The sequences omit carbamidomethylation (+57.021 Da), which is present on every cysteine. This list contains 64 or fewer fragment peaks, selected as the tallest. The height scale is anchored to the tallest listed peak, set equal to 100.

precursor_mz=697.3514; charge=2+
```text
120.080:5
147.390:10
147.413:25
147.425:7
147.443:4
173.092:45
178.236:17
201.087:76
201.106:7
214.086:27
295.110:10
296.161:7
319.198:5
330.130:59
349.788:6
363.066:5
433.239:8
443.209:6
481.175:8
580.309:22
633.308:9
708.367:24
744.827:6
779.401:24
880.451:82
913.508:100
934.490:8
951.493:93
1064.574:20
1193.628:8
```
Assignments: 319.198 y3 +ATK | 433.239 y4 +N | 580.309 y5 +F | 708.367 y6 +Q | 779.401 y7 +A | 880.451 y8 +T | 951.493 y9 +A | 1064.574 y10 +L | 201.087 b2 +AE | 330.130 b3 +E | 443.209 b4 +L | 173.092 a2 | 120.080 immonium F
Best candidate: AEELATAQFNATK (confident)
Modifications: none
Monoisotopic mass: 1392.6885 Da
Mass error: -0.2 ppm
Explained intensity: 64%
Bonds covered: 9 of 12
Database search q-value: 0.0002
Neutral mass: 1392.688 Da

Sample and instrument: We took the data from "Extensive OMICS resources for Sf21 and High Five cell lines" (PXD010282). Organisms in this study: Spodoptera frugiperda and Trichoplusia ni. Sample details: strain: High Five; material: cells; extract: tryptic peptides, high pH reversed-phase prefractionated; method: MaxQuant Andromeda peak list, HCD FTMS. The protease used was trypsin. Processing: isotope clusters collapsed and converted to charge 1; other peaks left as measured.